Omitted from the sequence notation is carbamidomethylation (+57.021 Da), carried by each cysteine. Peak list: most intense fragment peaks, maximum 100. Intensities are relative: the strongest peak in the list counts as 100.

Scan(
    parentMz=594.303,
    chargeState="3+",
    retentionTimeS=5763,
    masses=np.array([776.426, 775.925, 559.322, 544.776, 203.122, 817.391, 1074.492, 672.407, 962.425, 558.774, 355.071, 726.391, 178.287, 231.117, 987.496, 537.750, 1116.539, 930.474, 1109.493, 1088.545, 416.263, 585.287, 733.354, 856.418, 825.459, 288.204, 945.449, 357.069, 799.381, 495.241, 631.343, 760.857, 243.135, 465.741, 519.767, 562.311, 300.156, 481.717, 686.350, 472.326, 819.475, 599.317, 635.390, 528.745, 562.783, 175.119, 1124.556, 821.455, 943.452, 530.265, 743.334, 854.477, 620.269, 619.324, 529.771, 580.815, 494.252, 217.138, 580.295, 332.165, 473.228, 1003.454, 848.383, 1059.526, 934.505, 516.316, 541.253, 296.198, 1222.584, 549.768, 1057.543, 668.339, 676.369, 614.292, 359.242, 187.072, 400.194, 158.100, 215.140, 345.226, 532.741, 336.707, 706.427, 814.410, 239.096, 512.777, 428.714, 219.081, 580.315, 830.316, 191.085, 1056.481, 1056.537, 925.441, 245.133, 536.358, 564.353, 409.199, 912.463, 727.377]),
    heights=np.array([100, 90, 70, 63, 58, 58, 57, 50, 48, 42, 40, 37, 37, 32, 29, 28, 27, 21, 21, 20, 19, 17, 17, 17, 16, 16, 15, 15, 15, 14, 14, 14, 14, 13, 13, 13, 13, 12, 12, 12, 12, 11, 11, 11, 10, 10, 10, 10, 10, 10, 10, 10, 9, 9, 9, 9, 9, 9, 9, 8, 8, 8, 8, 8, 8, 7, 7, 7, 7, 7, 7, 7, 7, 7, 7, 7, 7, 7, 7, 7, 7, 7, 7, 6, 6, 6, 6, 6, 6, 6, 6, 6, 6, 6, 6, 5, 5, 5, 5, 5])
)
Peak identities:
y1 +R: 175.12
y2 +L: 288.20
y3 +Q: 416.26
y4 +E(me): 559.32
y5 +L: 672.41
y5^2: 336.71
y6 +F: 819.48
y7 +D: 934.51
y12^3: 494.25
b6: 620.27
b7 +L: 733.35
b9 +ND: 962.43
b9^2: 481.72
b10 +F: 1109.49
b11 +L: 1222.58
Ranking:
1. KGDGFDLNDFLE(me)QLR (prob. 90%)
Modified residues: methylation on E12
Chemical formula: C79H121N21O26
Bonds covered: 10 of 14
Protein: Signal recognition particle protein (ffh, P0AGD9)
Protein's organism: Escherichia coli

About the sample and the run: organism=Escherichia coli. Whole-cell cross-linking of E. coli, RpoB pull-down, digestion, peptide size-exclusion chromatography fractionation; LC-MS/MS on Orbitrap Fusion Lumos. The sample: fraction: peptide SEC fraction 9. Proteolytic enzyme: trypsin. These are HCD spectra acquired on Orbitrap Fusion Lumos.